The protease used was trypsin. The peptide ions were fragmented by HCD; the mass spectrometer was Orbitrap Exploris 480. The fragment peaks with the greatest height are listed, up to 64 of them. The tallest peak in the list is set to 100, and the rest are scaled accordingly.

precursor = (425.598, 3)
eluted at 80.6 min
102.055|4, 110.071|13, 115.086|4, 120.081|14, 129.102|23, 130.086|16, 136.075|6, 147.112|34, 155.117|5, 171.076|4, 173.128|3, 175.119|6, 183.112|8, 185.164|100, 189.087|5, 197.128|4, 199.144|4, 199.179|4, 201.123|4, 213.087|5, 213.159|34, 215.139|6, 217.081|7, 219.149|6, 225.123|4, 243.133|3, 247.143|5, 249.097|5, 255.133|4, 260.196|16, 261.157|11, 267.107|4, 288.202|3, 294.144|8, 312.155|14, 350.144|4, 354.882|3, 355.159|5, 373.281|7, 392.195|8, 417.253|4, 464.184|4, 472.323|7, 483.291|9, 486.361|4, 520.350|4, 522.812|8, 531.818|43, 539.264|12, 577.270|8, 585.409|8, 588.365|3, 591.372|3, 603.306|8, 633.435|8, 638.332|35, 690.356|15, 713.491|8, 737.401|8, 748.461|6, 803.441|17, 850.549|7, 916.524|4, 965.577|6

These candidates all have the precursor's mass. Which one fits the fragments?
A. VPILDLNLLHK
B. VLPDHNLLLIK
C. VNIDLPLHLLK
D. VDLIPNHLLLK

The peptide is VLPDHNLLLIK (B). Matching the b and y ions to the spectrum gives 5 for A, 11 for B, 4 for C and 5 for D.

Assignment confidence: 99%
Marked peaks:
- 110.071: immonium H
- 129.102: y1-H2O
- 130.086: y1-NH3
- 147.112: y1
- 185.164: a2
- 213.087: int(PD)
- 213.159: b2
- 260.196: y2
- 350.144: int(PDH)
- 354.882: y9³⁺
- 373.281: y3
- 464.184: int(PDHN)
- 483.291: y8²⁺
- 486.361: y4
- 522.812: y9-H2O²⁺
- 531.818: y9²⁺
- 577.270: int(PDHNL)
- 588.365: y10²⁺
- 690.356: int(PDHNLL)
- 713.491: y6
- 850.549: y7
- 965.577: y8